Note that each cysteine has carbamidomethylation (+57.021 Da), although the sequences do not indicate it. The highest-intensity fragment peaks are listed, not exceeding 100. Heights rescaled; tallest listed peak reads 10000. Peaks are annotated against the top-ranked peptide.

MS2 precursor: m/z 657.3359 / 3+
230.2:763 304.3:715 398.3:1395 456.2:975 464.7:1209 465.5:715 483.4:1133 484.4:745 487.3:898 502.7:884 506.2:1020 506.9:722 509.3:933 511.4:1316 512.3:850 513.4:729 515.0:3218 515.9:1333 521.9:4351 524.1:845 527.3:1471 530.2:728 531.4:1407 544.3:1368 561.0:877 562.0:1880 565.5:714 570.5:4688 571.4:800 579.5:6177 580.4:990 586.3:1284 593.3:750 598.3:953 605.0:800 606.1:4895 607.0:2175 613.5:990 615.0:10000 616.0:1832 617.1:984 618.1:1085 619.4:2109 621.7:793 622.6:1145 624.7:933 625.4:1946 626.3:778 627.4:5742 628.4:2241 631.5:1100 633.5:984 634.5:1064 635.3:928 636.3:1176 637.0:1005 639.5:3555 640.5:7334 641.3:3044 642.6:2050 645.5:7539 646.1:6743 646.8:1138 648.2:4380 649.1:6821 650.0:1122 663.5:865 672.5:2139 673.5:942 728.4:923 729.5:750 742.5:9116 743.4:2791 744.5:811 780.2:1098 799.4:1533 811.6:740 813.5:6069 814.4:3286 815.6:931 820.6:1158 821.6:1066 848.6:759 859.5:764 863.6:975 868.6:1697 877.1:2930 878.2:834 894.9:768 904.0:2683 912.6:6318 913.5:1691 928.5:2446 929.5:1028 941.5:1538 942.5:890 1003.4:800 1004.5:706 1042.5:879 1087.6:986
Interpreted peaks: y4(2+) 230.2, y5 530.2, y6 627.4, y7 742.5, y8 813.5, y9 941.5, y10 1042.5, y10(2+) 521.9, b3 398.3, b4 527.3, b6 728.4, b7 799.4, b8 928.5, b8(2+) 464.7, b10(2+) 579.5, b12(2+) 672.5, b15(2+) 820.6, b16(2+) 877.1, b17(2+) 912.6, b4-H2O 509.3, b10-H2O(2+) 570.5, b15-H2O(2+) 811.6, y11(2+) or a5 586.3, b11(2+) or y17(3+) 615.0, y6 isotope 628.4, y7 isotope 743.4, y8 isotope 814.4, b8 isotope 929.5, y9 isotope 942.5
Putative peptide: QRLESNAETQADPAQLAK
Probability correct: 99%
Cleavages seen: 14 of 17 | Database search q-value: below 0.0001 | Observed mass: 1968.986 Da

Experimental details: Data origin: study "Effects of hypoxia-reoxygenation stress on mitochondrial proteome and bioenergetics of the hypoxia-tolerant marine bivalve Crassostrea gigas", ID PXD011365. In terms of species, the sample is from Magallana gigas. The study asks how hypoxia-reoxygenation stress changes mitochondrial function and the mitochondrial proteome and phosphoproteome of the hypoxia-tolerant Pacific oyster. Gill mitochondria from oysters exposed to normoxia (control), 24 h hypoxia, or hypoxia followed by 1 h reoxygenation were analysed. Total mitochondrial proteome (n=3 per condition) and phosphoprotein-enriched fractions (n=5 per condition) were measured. Conditions of this sample: material: gill mitochondria; extract: phosphoprotein-enriched mitochondrial proteins. Protein digestion was performed with trypsin. MS2 resolution: low (0.5 m/z tolerance).